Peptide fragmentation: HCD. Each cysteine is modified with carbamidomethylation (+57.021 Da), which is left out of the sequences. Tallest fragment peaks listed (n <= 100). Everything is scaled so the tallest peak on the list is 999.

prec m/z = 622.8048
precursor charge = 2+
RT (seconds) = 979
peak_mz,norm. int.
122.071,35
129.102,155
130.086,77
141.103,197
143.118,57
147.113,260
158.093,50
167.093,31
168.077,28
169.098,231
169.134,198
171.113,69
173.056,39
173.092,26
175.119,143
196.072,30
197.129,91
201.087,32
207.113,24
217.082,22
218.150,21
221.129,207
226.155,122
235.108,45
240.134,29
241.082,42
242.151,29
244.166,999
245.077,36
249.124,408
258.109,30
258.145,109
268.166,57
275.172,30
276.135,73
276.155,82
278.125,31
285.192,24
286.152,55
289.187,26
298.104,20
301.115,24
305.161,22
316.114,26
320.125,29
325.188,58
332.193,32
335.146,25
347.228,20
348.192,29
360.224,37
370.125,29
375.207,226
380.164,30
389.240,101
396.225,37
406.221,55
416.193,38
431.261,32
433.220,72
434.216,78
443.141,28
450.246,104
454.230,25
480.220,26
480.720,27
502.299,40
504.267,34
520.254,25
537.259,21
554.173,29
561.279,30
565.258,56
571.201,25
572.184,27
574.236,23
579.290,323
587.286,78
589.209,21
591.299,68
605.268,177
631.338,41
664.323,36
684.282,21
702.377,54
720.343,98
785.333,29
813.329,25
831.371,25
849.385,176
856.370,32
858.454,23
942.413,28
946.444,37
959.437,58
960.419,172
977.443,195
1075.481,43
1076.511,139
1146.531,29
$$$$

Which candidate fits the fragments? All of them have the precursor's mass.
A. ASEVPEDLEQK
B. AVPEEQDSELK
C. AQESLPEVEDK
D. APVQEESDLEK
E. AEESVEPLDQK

Option D.

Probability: 99%
Peak annotations:
y(1)+: 147.11
y(2)+: 276.16
y(3)+: 389.24
y(4)+: 504.27
y(5)+: 591.30
y(6)+: 720.34
y(7)+: 849.39
y(8)+: 977.44
y(9)+: 1076.51
y(10)++: 587.29
b(2)+: 169.10
b(3)+: 268.17
b(4)+: 396.23
b(8)+: 856.37
y(1)-H2O+: 129.10
y(1)-NH3+: 130.09
y(2)-H2O+: 258.15
y(7)-H2O+: 831.37
y(7)-H2O++: 416.19
y(8)-H2O+: 959.44
y(8)-NH3+: 960.42
y(8)-H2O++: 480.22
a(2)+: 141.10
internal PVQ: 325.19
internal PVQE: 454.23
y(8)-H2O++ M+1: 480.72